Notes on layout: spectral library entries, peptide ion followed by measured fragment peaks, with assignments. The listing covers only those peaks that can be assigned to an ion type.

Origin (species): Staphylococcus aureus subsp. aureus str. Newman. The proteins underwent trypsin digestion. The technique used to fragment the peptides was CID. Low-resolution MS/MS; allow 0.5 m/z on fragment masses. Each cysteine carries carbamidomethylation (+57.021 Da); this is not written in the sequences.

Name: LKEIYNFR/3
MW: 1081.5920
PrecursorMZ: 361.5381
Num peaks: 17
136.11 15 Imm-Y
175.06 4 y1
242.31 4 b2
300.20 21 y4++
322.22 50 y2
324.26 21 b5++ or y7+++
343.27 5 a3
372.70 9 b6-H2O++ or b6-NH3++
381.27 8 b6++
419.29 4 y3-NH3
436.26 100 y3
437.32 18 y3 isotope
484.45 18 b4
485.45 90 y7++
599.45 8 y4
600.38 2 y4 isotope
647.48 5 b5
Certainty: 0.99

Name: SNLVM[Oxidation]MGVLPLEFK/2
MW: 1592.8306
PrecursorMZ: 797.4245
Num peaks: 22
294.22 5 y2
315.27 6 b3
414.33 5 b4
423.33 5 y3
561.44 7 b5
633.45 100 y5
640.40 8 y11++
675.44 6 b6-NH3
692.30 13 b6
732.40 8 b7-NH3
746.48 60 y6
788.68 12 parent-H2O++
830.54 7 b8-H2O
831.52 12 b8-NH3
848.60 17 b8
902.58 44 y8
943.57 17 b9-H2O
961.56 57 b9
1033.66 31 y9
1180.72 50 y10
1279.83 14 y11
1300.73 15 b12
Certainty: 0.98

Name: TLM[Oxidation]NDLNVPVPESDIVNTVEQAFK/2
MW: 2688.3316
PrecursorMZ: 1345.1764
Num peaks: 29
622.48 3 y5
686.56 3 b6-H2O
703.57 3 y6-H2O
801.46 4 b7-NH3
818.73 4 b7
819.53 2 b7 isotope
899.77 5 b8-H2O
900.68 15 b8-NH3
901.66 4 b8-NH3 isotope
917.61 22 b8
936.63 8 y8
937.59 2 y8 isotope
1014.75 2 b9
1035.70 3 y9
1095.81 3 b10-H2O
1096.77 6 b10-NH3
1113.71 15 b10
1114.69 5 b10 isotope
1148.95 3 y10
1479.99 4 y13
1560.04 3 y14-NH3
1577.06 66 y14
1578.00 39 y14 isotope
1773.15 100 y16
1774.14 64 y16 isotope
1872.21 8 y17
1873.18 5 y17 isotope
1986.30 6 y18
1987.35 3 y18 isotope
Certainty: 0.99

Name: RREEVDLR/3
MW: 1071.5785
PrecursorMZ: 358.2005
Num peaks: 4
286.27 5 b4++
288.16 37 y2
335.85 4 b5++
393.29 100 b6++
Certainty: 0.99